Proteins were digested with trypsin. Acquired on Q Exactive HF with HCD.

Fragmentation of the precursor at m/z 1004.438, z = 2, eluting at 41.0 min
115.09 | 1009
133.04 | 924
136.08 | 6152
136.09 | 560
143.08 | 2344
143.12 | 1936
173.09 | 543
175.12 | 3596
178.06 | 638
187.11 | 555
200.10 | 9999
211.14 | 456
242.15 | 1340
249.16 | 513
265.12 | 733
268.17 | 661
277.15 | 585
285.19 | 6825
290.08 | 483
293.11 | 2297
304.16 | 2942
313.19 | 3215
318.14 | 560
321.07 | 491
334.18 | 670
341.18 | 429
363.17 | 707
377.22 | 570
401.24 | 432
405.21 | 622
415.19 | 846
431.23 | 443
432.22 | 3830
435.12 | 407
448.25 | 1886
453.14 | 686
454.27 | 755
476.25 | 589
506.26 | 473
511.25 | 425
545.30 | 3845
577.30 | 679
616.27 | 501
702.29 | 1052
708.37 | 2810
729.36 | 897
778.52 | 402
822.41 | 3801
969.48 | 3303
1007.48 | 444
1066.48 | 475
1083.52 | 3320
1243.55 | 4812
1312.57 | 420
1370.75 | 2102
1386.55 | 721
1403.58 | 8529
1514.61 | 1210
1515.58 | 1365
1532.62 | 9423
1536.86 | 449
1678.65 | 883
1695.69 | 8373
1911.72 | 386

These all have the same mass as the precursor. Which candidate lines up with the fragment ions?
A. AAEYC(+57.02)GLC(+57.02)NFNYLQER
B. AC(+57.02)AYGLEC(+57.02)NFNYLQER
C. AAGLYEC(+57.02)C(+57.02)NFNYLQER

C; AAGLYEC(+57.02)C(+57.02)NFNYLQER. Matches among the b and y ions: 10 for A, 9 for B and 17 for C.

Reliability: 0.99
Assigned peaks:
115.09,a2
133.04,Imm-C(cam)
136.08,Imm-Y
143.08,b2
175.12,y1
200.10,b3
242.15,internal LQ
249.16,internal LY-CO
265.12,internal YE-CO
277.15,internal LY
285.19,a4
290.08,internal EC(+57.02)
293.11,internal YE
304.16,y2
313.19,b4
321.07,internal C(+57.02)C(+57.02)
334.18,internal GLY
405.21,internal YLQ
415.19,y3-NH3
432.22,y3
448.25,a5
453.14,internal YEC(+57.02)
476.25,b5
545.30,y4
702.29,y10++
708.37,y5
822.41,y6
969.48,y7
1083.52,y8
1243.55,y9
1386.55,y10-NH3
1403.58,y10
1514.61,y11-H2O
1532.62,y11
1678.65,y12-NH3
1695.69,y12